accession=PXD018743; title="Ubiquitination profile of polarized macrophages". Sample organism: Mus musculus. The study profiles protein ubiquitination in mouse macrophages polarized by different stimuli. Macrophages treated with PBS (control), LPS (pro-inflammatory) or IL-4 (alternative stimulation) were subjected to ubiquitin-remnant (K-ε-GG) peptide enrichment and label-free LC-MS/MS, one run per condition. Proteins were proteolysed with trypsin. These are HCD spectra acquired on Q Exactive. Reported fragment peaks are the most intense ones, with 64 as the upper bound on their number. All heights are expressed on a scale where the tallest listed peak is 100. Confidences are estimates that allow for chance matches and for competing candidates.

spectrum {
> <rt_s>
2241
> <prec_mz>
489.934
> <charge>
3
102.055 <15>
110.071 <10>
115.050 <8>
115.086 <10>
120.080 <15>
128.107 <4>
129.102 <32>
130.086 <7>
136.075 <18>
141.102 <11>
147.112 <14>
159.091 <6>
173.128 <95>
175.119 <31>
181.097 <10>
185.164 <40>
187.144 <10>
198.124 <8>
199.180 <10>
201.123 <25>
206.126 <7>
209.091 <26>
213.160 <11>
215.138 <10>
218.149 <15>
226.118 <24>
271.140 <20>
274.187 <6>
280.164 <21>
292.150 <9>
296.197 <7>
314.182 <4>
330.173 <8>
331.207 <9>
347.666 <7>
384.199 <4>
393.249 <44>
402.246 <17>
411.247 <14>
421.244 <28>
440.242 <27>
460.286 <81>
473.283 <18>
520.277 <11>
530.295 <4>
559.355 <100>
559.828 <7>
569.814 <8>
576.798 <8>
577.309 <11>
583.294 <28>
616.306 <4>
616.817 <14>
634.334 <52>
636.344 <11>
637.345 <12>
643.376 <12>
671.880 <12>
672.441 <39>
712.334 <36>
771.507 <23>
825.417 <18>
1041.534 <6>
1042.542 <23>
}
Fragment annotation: y1+ 175.119, y2+ 274.187, y3+ 411.247, y3++ 206.126, y5+ 583.294, y5++ 292.150, y6+ 712.334, y7+ 825.417, y9++ 520.277, y10++ 569.814, b2+ 330.173, b4+ 530.295, b5+ 643.376, y6-H2O++ 347.666, Imm-E 102.055, Imm-H 110.071
Candidate sequences:
1. SK(+114.04)VTLLEGDHVR, probability 99%
Formula: C62H106N20O21 | Matched intensity: 18% | Bond coverage: 9 of 11 | Species: Mus musculus | Order not shown by the fragments: S1-K2, G8-D9